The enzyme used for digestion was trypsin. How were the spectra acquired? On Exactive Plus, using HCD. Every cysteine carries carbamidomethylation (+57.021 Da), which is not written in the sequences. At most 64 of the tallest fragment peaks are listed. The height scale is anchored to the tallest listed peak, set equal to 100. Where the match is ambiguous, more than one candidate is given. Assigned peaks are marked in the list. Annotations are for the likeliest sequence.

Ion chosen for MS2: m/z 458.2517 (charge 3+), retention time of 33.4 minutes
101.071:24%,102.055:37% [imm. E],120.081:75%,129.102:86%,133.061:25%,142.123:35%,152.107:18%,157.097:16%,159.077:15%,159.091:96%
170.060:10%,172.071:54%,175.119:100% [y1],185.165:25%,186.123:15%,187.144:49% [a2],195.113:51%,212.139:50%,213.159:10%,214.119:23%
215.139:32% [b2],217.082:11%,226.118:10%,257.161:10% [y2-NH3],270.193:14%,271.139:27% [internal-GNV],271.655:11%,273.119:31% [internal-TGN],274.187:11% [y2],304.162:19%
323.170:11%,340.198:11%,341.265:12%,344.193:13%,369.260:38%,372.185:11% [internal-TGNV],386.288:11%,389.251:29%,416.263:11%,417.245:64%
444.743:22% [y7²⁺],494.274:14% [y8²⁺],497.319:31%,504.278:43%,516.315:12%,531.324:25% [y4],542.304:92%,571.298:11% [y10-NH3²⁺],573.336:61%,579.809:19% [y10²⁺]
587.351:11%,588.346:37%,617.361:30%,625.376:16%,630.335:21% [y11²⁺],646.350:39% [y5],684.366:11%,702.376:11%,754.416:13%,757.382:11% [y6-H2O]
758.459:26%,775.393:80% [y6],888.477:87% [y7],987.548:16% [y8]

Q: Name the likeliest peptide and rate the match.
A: LTGNVLEDEKVR (confident, 99%)

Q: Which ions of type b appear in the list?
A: b2.

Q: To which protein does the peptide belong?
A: 2,5-dihydroxypyridine 5,6-dioxygenase (Moth_2293, Q2RG59), residues 258 to 269 (other genes whose proteins hold it: 1).

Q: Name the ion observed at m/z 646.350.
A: The signal at m/z 646.350 is annotated y5: the last 5 residues (DEKVR), charge 1+.

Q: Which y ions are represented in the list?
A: y1, y2, y4, y5, y6, y7, y8, y10 and y11.